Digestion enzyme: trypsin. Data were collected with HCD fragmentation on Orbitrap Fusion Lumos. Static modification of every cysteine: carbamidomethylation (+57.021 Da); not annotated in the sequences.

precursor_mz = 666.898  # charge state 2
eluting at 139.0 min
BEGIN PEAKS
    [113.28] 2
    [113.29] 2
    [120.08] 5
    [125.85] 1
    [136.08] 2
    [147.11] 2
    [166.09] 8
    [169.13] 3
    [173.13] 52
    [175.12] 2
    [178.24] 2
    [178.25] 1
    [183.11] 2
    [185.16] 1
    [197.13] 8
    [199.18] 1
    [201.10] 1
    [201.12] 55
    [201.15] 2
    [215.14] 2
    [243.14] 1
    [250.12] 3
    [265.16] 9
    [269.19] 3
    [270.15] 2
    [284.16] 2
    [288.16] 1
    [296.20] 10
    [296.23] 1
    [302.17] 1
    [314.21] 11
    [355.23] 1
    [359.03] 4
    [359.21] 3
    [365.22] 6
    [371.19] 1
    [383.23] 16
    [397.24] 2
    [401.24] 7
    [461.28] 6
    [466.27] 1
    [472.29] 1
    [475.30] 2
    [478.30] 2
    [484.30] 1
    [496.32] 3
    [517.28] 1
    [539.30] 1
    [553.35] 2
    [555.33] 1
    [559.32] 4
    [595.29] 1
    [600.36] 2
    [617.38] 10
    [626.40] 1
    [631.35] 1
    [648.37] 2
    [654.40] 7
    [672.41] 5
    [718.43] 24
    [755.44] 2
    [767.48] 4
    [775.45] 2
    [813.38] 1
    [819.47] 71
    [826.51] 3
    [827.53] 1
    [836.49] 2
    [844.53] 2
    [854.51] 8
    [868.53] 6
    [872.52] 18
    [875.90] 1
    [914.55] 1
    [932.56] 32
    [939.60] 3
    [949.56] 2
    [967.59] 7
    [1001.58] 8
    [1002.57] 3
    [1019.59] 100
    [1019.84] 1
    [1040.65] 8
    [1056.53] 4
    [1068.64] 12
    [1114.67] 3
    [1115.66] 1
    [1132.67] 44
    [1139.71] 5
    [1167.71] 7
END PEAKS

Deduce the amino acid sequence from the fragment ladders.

The precursor is at m/z 666.898, its charge is 2+, and its neutral mass is 1331.781 Da.

y-ion ladder, read starting at the C-terminus, from H2O plus a proton (19.018):
y1 166.09: +147.07 = F
y2 265.16: +99.07 = V
y4 461.28: +196.12 = a gap that fits P + V (order open)
y5 617.38: +156.10 = R
y6 718.43: +101.05 = T
y7 819.47: +101.04 = T
y8 932.56: +113.09 = L/I
y9 1019.59: +87.03 = S
y10 1132.67: +113.08 = L/I
The gap from the last y ion to the whole peptide (MH+) is 200.12, which corresponds to a gap that fits L/I + S, or T + V (order open)

b ions read from the N-terminal end; the starting point is a proton (1.007):
b2 201.12: +200.11 = a gap that fits L/I + S, or T + V (order open)
b3 314.21: +113.09 = L/I
b4 401.24: +87.03 = S
b ion 872.52: +471.28 = a gap (residues unknown)
b ion 1068.64: +196.12 = a gap that fits P + V (order open)
b ion 1167.71: +99.07 = V
The gap from the last b ion to the whole peptide (MH+, less water) is 147.07, which corresponds to F

From these steps alone: [200.11 Da]LSLTTR[196.12 Da]VF. Read L as L or I.

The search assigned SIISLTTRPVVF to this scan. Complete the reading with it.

Gap 200.11 -> SI (200.116)
Gap 196.12 -> PV (196.121)
Calculated mass 1331.781 Da; observed 1331.781 Da.

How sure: 0.99
Peak assignments:
ion	m/z
y1 +F	166.09
y2 +V	265.16
y4 +PV	461.28
y5 +R	617.38
y6 +T	718.43
y7 +T	819.47
y8 +L	932.56
y9 +S	1019.59
y10 +I	1132.67
b2 +SI	201.12
b3 +I	314.21
b4 +S	401.24
b8	872.52
b10 +PV	1068.64
b11 +V	1167.71
y5-NH3	600.36
y8-H2O	914.55
y9-H2O	1001.58
y9-NH3	1002.57
y10-H2O	1114.67
y10-NH3	1115.66
b2-H2O	183.11
b3-H2O	296.20
b4-H2O	383.23
b5-H2O	496.32
b8-H2O	854.51
a2	173.13
a8	844.53
a10	1040.65
a11	1139.71
int PV-CO	169.13
int PV	197.13
int LT	215.14
int SLT-H2O	284.16
int SLT	302.17
int TTR	359.21
int LTTR	472.29
F immonium	120.08